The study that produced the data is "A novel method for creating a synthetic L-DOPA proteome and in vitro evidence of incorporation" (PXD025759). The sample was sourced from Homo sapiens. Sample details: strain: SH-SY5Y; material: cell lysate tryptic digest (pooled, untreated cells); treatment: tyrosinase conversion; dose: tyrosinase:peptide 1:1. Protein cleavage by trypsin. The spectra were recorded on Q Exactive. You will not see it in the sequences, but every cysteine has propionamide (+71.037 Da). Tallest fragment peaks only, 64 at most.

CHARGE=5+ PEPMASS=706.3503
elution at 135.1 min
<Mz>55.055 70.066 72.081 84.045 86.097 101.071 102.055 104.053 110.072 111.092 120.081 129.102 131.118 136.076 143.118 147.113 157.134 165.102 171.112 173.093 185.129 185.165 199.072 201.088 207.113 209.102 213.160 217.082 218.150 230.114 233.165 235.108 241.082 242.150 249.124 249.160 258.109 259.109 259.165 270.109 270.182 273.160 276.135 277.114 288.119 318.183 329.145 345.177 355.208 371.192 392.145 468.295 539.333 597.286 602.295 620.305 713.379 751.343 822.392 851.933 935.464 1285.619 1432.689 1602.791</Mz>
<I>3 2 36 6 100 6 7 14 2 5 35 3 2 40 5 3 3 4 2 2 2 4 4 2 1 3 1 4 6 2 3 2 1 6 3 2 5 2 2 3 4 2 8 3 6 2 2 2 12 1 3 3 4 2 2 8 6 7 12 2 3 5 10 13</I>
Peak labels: [(72.081, "V immonium"), (84.045, "E-H2O immonium"), (86.097, "L/I immonium"), (101.071, "Q immonium"), (102.055, "E immonium"), (104.053, "M immonium"), (110.072, "H immonium"), (120.081, "F immonium"), (129.102, "y1-H2O+"), (136.076, "Y immonium"), (143.118, "int. AV-CO"), (147.113, "y1+"), (157.134, "int. AL-CO"), (171.112, "int. AV"), (173.093, "int. EA-CO"), (185.129, "int. AL"), (185.165, "int. LV-CO"), (199.072, "int. SE-H2O"), (201.088, "int. EA"), (207.113, "int. AY-CO"), (209.102, "int. HA"), (213.160, "int. LV"), (217.082, "int. SE"), (218.150, "y2+"), (230.114, "int. QE-CO"), (235.108, "int. AY"), (242.150, "int. LQ"), (258.109, "int. QE"), (259.109, "b2-NH3+"), (270.109, "int. EAS-H2O"), (270.182, "int. LVG"), (276.135, "b2+"), (288.119, "int. EAS"), (318.183, "int. GLF"), (329.145, "int. QEA"), (345.177, "int. SSAV"), (355.208, "y3+"), (371.192, "int. LQE"), (392.145, "int. FED"), (468.295, "y4+"), (539.333, "y5+"), (602.295, "b6-H2O+"), (620.305, "b6+"), (713.379, "y6+"), (751.343, "b7+"), (822.392, "b8+"), (935.464, "b9+"), (1285.619, "y11+"), (1432.689, "y12+"), (1602.791, "y14+")]
Putative IDs:
  FQSSAVMALQEASEAYLVGLFEDTNLCAIHAK | 0.90
Mods: only the fixed ones; Formula: C156H243N39O50S2; Monoisotopic mass: 3526.7112 Da; Intensity explained: 92%; Bond coverage: 14 of 31; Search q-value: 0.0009; Species: Homo sapiens; Observed mass: 3526.715 Da; Order taken from the database: F1-Q2, S3-V6, Q10-V18, G19-L20, E22-L26